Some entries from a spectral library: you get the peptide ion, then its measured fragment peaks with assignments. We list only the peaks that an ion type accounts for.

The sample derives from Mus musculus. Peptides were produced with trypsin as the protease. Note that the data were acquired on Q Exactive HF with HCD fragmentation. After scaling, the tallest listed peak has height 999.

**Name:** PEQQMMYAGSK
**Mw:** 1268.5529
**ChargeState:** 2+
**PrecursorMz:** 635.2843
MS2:
104.053 (999) = M immonium
199.108 (851) = a2
227.102 (769) = b2
787.348 (508) = y7
362.203 (398) = y4
525.268 (384) = y5
355.161 (369) = b3
656.308 (365) = y6
1043.468 (363) = y9
1026.441 (357) = y9-NH3
1172.510 (344) = y10
915.404 (335) = y8
291.166 (333) = y3
147.113 (321) = y1
129.102 (289) = y1-H2O
136.076 (253) = Y immonium
898.378 (219) = y8-NH3
513.233 (209) = y9-H2O 2+
483.217 (197) = b4
130.087 (177) = y1-NH3
101.072 (161) = Q immonium
234.145 (142) = y2
614.262 (119) = b5
1025.451 (92) = y9-H2O
Posterior probability: 99%

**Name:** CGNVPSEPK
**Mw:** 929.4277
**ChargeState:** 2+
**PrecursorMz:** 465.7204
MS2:
557.293 (999) = y5
275.080 (552) = b3
244.165 (525) = y2
129.103 (297) = y1-H2O
130.087 (140) = y1-NH3
147.113 (138) = y1
161.038 (125) = b2
346.155 (107) = a4
460.242 (106) = y4
656.362 (88) = y6
355.197 (88) = y3-H2O
314.135 (76) = internal-PSE
296.125 (74) = internal-PSE-H2O
226.155 (71) = y2-H2O
279.152 (64) = y5 2+
539.282 (59) = y5-H2O
172.072 (45) = internal-GN
827.435 (43) = y8
374.148 (42) = b4
102.056 (34) = E immonium
Posterior probability: 99%

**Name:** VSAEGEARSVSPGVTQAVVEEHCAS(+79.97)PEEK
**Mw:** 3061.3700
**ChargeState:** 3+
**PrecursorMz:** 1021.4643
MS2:
988.799 (999) = p-H3PO4 3+
813.905 (463) = b17 2+
502.251 (441) = y4
1073.520 (380) = b11
1232.090 (284) = b25-H3PO4 2+
1239.531 (206) = y11-H3PO4
1326.670 (189) = b14
986.492 (176) = b10
1140.461 (165) = y10-H3PO4
276.155 (156) = y2
1015.791 (153) = p-NH3 3+
1337.499 (140) = y11
669.253 (137) = y5
258.145 (123) = b3
1409.655 (123) = y13-H3PO4
147.113 (117) = y1
1410.679 (110) = b15-NH3
614.300 (104) = b13 2+
663.832 (103) = b14 2+
882.376 (103) = y8-H3PO4
778.387 (94) = b16 2+
745.314 (92) = y7-H3PO4
301.150 (92) = internal-TQA
995.451 (90) = y18 2+
714.359 (88) = b15 2+
620.265 (82) = y11-H3PO4 2+
980.350 (81) = y8
1238.436 (77) = y10
863.446 (74) = b18 2+
571.266 (71) = y5-H3PO4
1011.412 (69) = y9-H3PO4
1427.703 (67) = b15
483.256 (65) = internal-PGVTQ
769.377 (65) = b16-H2O 2+
1626.796 (63) = b17
230.114 (63) = internal-TQ
129.102 (62) = y1-H2O
240.134 (62) = b3-H2O
1436.564 (61) = y12
1055.504 (61) = b11-H2O
1227.587 (61) = b13
1725.865 (57) = b18
1197.576 (57) = b24 2+
804.906 (57) = b17-H2O 2+
1015.478 (55) = p-H2O 3+
490.684 (55) = y8 2+
Posterior probability: 98%

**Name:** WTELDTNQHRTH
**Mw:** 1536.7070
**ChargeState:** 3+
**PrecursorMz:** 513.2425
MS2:
159.092 (999) = W immonium
110.072 (362) = H immonium
156.077 (293) = y1
550.283 (270) = y4
676.326 (253) = y11 2+
561.278 (249) = y9 2+
447.220 (225) = y7 2+
413.226 (207) = y3
1008.455 (173) = y8
616.792 (148) = y10-H2O 2+
626.301 (147) = y10 2+ isotope
792.389 (127) = y6
625.798 (121) = y10 2+
504.735 (110) = y8 2+
678.345 (92) = y5
667.323 (76) = y11-H2O 2+
667.803 (76) = y11-NH3 2+
Posterior probability: 99%

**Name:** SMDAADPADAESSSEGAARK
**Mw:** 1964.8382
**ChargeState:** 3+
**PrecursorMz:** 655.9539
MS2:
688.325 (999) = y14 2+
143.082 (704) = internal-AA
191.085 (609) = a2
334.107 (310) = b3
892.446 (247) = y9
874.387 (237) = y18 2+
219.079 (212) = b2
187.071 (199) = internal-DA
745.843 (195) = y15 2+
1092.521 (190) = y11
284.125 (165) = internal-ADP
1021.495 (164) = y10
1207.562 (146) = y12
781.354 (137) = y16 2+
1375.642 (131) = y14
159.077 (119) = internal-DA-CO
816.875 (106) = y17 2+
373.137 (94) = internal-DAAD
147.113 (92) = y1
805.415 (89) = y8
258.108 (83) = internal-DAA
129.102 (73) = y1-H2O
399.151 (68) = internal-DPAD
679.812 (64) = y14-NH3 2+
718.385 (64) = y7
502.308 (63) = y5
247.075 (60) = internal-MD
104.053 (59) = M immonium
679.319 (58) = y14-H2O 2+
604.279 (56) = y12 2+
141.103 (54) = internal-PA-CO
405.143 (54) = b4
169.098 (54) = internal-PA
484.204 (48) = internal-PADAE
1278.574 (47) = y13
213.088 (46) = internal-DP
185.093 (43) = internal-DP-CO
736.830 (38) = y15-H2O 2+
130.087 (33) = y1-NH3
102.055 (32) = E immonium
Posterior probability: 99%